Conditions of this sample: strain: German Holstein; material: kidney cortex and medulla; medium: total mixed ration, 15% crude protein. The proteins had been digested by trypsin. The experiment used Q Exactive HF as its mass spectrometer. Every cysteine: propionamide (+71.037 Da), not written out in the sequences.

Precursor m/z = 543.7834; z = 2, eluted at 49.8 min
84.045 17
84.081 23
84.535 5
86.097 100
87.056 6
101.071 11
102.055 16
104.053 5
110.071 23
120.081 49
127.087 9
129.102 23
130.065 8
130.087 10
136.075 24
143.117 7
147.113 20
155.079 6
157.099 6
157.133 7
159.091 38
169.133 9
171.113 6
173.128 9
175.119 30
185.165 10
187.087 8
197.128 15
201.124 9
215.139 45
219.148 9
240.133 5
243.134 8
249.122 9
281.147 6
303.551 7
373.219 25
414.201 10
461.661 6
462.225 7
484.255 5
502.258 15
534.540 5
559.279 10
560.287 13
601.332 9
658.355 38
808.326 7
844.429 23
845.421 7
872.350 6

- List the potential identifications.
  EIWGVEPTR, 0.99

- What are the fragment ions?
  imm E-H2O 84.045
imm L/I 86.097
a1+ 102.055
imm W 159.091
y1+ 175.119
a2+ 215.139
b2+ 243.134
y3+ 373.219
y7-NH3++ 414.201
y4-H2O+ 484.255
y4+ 502.258
y5+ 601.332
y6+ 658.355
y7+ 844.429

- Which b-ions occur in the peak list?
  b2.

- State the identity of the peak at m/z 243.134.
  The m/z 243.134 peak is b2+, meaning the first 2 residues (EI), charge 1+.